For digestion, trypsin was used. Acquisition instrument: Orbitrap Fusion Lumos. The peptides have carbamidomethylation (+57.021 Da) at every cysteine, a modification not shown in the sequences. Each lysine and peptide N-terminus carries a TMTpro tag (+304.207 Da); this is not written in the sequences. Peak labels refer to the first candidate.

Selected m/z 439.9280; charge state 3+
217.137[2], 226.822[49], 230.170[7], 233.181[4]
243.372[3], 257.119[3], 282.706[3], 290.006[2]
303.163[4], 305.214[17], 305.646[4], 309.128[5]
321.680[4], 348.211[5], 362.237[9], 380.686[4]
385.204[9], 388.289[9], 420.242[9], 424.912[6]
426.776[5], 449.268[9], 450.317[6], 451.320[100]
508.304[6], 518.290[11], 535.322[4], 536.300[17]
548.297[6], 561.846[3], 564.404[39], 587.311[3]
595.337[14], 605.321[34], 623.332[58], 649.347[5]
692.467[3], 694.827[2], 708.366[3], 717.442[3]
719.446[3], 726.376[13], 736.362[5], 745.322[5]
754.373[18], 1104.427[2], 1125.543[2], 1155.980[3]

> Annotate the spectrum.
| m/z | ion |
|---|---|
| 451.32 | y(1) +K |
| 564.40 | y(2) +L |
| 282.71 | y(2)^2 |
| 362.24 | b(1) +G |
| 449.27 | b(2) +S |
| 536.30 | b(3) +S |
| 623.33 | b(4) +S |
| 754.37 | b(5) +M |
| 518.29 | b(3)-18 |
| 605.32 | b(4)-18 |
| 736.36 | b(5)-18 |
| 508.30 | a(3) |
| 595.34 | a(4) |
| 726.38 | a(5) |
| 305.21 | cleaved tag |

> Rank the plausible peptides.
GSSSMLK [very strong, 99%]

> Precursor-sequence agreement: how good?
Compared with the calculated m/z (439.9279), the error amounts to +0.2 ppm.

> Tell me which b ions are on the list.
b1, b2, b3, b4 and b5.

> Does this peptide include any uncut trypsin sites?
No missed cleavages.

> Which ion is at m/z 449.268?
The signal at m/z 449.268 corresponds to b(2), namely the first 2 residues (GS), charge 1+.